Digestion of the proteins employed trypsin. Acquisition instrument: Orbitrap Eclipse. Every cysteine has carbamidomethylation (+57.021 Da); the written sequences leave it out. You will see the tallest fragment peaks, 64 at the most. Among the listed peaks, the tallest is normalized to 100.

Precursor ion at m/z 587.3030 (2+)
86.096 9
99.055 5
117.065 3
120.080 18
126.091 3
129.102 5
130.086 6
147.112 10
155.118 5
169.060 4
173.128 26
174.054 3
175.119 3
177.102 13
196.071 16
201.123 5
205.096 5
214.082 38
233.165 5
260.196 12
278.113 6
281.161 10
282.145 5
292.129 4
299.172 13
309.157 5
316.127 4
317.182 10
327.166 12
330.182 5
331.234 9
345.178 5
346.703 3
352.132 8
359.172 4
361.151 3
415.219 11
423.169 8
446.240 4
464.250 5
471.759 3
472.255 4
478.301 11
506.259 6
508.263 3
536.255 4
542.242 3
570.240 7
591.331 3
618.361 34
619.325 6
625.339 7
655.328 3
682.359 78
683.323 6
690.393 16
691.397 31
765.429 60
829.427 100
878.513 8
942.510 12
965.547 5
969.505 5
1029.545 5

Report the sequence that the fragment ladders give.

Charge 2+ and m/z 587.3030 put the neutral mass of the precursor at 1172.591 Da.

The y-ion series, read from the C-terminus, with a start of 19.018 (water plus a proton):
y1 147.112: +128.094 = K
y2 260.196: +113.084 = L/I
y3 331.234: +71.038 = A
y4 478.301: +147.067 = F
y5 625.339: +147.038 = M(+15.99)
y6 682.359: +57.020 = G
y7 829.427: +147.068 = F
y8 942.510: +113.083 = L/I
y9 1029.545: +87.035 = S
From the end of the y ladder to the whole peptide (MH+): 144.05 = tentatively G + S, order unknown

Together the steps give <144.05>SLFGM(+15.99)FALK, with each open stretch written as its mass. Mass does not tell L from I, so L stands for either.

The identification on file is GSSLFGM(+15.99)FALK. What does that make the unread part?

144.05 = GS (calculated 144.053)
The whole peptide comes to 1172.590 Da, against 1172.591 measured.

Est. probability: 99%
Peak identities: 147.112 y_1, 260.196 y_2, 331.234 y_3, 478.301 y_4, 625.339 y_5, 682.359 y_6, 829.427 y_7, 415.219 y_7^2+, 942.510 y_8, 471.759 y_8^2+, 1029.545 y_9, 345.178 b_4, 129.102 y_1-18, 130.086 y_1-17, 618.361 y_6-64, 765.429 y_7-64, 878.513 y_8-64, 965.547 y_9-64, 214.082 b_3-18, 327.166 b_4-18, 117.065 a_2, 317.182 a_4, 173.128 internal SL-28, 177.102 internal FG-28, 201.123 internal SL, 205.096 internal FG, 352.132 internal FGM(+15.99), 423.169 internal GM(+15.99)FA, 86.096 imm. L/I, 120.080 imm. F